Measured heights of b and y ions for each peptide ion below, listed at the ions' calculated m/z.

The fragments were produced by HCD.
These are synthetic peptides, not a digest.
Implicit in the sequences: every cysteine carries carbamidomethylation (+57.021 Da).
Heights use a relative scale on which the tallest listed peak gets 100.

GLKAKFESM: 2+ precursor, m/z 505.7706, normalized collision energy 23
150.058|32 y1+
171.113|10 b2+
237.090|39 y2+
299.208|6 b3+
370.245|9 b4+
387.729|4 b7++
420.718|100 y7++
431.245|24 b8++
498.340|11 b5+
513.201|9 y4+
641.296|13 y5+
645.408|5 b6+
712.333|76 y6+
774.451|31 b7+
840.428|41 y7+
861.483|20 b8+

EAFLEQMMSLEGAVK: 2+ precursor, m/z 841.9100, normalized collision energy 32
147.113|16 y1+
201.087|81 b2+
246.181|11 y2+
317.218|6 y3+
348.155|81 b3+
374.240|50 y4+
461.239|13 b4+
503.282|35 y5+
590.282|5 b5+
616.366|21 y6+
703.398|67 y7+
718.341|6 b6+
834.439|75 y8+
849.381|7 b7+
965.479|86 y9+
1093.538|70 y10+
1222.581|100 y11+
1335.665|37 y12+
1482.733|8 y13+

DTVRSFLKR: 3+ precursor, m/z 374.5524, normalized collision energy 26
175.119|8 y1+
208.653|4 y3++
217.082|8 b2+
236.629|2 b4++
303.214|16 y2+
325.703|1 y5++
403.753|16 y6++
416.298|19 y3+
453.288|100 y7++
472.251|2 b4+
503.811|29 y8++
559.283|5 b5+
563.366|2 y4+
650.398|4 y5+
706.352|10 b6+
819.436|1 b7+

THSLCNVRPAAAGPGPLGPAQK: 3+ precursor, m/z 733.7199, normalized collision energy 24
147.113|3 y1+
239.114|49 b2+
326.146|5 b3+
439.230|5 b4+
484.740|5 b8++
604.304|3 b11++
639.822|3 b12++
668.333|8 b13++
710.420|3 y7+
800.950|3 y17++
850.438|3 b17++
878.949|3 b18++
880.965|15 y18++
937.507|15 y19++
962.994|3 b20++
981.023|100 y20++
1231.679|3 y14+

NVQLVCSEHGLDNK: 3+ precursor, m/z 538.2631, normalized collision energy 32
147.113|33 y1+
214.119|67 b2+
261.156|100 y2+
342.177|35 b3+
376.183|20 y3+
450.215|12 y8++
455.261|4 b4+
489.267|10 y4+
530.230|71 y9++
546.288|38 y5+
579.764|59 y10++
636.306|38 y11++
683.347|41 y6+
700.335|24 y12++
812.390|13 y7+
899.422|45 y8+
1059.452|77 y9+
1158.521|50 y10+
1271.605|3 y11+

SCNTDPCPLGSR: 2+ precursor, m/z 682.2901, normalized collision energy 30
175.119|2 y1+
248.070|26 b2+
262.151|2 y2+
319.172|10 y3+
362.113|5 b3+
393.700|4 y7++
432.257|1 y4+
463.161|5 b4+
529.309|18 y5+
578.188|8 b5+
689.340|3 y6+
786.393|100 y7+
835.271|2 b7+
901.420|15 y8+
1002.467|10 y9+
1116.510|19 y10+

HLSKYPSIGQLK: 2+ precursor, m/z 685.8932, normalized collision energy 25
147.113|4 y1+
251.150|100 b2+
260.197|6 y2+
338.182|11 b3+
445.277|7 y4+
466.277|10 b4+
556.298|8 b10++
558.361|3 y5+
560.822|3 y10++
612.840|14 b11++
617.364|16 y11++
629.341|16 b5+
645.393|2 y6+
742.446|37 y7+
905.509|21 y8+
926.509|3 b8+
1033.604|10 y9+
1111.589|4 b10+
1120.636|87 y10+
1224.674|2 b11+
1233.720|10 y11+

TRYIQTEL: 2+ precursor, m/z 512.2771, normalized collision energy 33
132.102|63 y1+
258.156|16 b2+
261.145|4 y2+
331.685|6 b5++
362.192|6 y3+
382.208|5 b6++
421.219|21 b3+
534.303|72 b4+
662.362|100 b5+
763.410|60 b6+
892.452|72 b7+

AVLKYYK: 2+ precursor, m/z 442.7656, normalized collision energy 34
147.113|100 y1+
171.113|57 b2+
310.176|45 y2+
357.713|18 y5++
407.247|14 y6++
473.239|72 y3+
575.355|12 b5+
601.334|57 y4+
714.419|95 y5+
813.487|12 y6+

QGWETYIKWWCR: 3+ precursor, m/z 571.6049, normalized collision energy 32
168.078|7 y2++
175.119|8 y1+
186.087|4 b2+
335.150|11 y2+
354.158|4 y4++
372.167|2 b3+
418.205|24 y5++
474.747|11 y6++
521.229|47 y3+
556.279|14 y7++
606.803|33 y8++
671.324|24 y9++
707.308|100 y4+
764.364|8 y10++
792.874|9 y11++
835.403|49 y5+
948.487|14 y6+
1111.551|4 y7+
1212.598|4 y8+
1341.641|1 y9+

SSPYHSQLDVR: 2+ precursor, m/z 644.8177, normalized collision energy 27
175.071|3 b2+
175.119|5 y1+
272.124|2 b3+
274.187|90 y2+
389.214|2 y3+
427.728|22 y7++
435.187|2 b4+
502.298|2 y4+
509.259|4 y8++
557.786|100 y9++
572.246|9 b5+
601.302|9 y10++
630.357|6 y5+
659.278|4 b6+
717.389|31 y6+
787.337|2 b7+
854.448|23 y7+
900.421|2 b8+
1015.448|37 b9+
1017.511|7 y8+
1114.564|8 y9+

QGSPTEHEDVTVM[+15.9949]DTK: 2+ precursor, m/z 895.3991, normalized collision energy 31
147.113|25 y1+
186.087|6 b2+
248.160|100 y2+
273.119|8 b3+
363.187|14 y3+
510.223|39 y4+
595.772|12 y10++
609.291|25 y5+
710.339|32 y6+
759.343|51 y13++
802.859|18 y14++
831.370|14 y15++
924.434|28 y8+
1053.477|25 y9+
1080.459|9 b10+
1190.536|29 y10+

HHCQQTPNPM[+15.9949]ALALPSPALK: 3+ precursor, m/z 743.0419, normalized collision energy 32
147.113|8 y1+
260.197|9 y2+
275.125|23 b2+
282.111|2 b4++
346.140|7 b5++
396.664|14 b6++
428.287|42 y4+
435.156|5 b3+
502.212|30 b8++
515.319|5 y5+
550.738|18 b9++
563.214|8 b4+
612.372|100 y6+
612.855|59 y12++
624.256|29 b10++
659.774|24 b11++
691.273|19 b5+
716.316|8 b12++
718.403|4 y14++
725.456|36 y7+
751.835|10 b13++
792.321|40 b6+
796.493|57 y8+
909.577|34 y9+
980.614|48 y10+
1003.416|82 b8+
1127.649|7 y11+
1224.702|10 y12+